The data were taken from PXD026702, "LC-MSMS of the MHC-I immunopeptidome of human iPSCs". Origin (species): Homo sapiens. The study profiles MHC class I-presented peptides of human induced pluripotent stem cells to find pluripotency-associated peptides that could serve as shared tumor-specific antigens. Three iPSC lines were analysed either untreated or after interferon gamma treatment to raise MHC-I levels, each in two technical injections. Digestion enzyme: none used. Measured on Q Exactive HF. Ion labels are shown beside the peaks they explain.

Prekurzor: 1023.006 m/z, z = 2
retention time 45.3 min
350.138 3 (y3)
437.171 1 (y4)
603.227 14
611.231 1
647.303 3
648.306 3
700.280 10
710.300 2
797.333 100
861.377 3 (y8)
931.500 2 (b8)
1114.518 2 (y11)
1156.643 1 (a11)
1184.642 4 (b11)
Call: YTLPRQATPGVPAQQSPSM[Oxidation]
How sure: 0.60
Precursor neutral mass: 2043.997 Da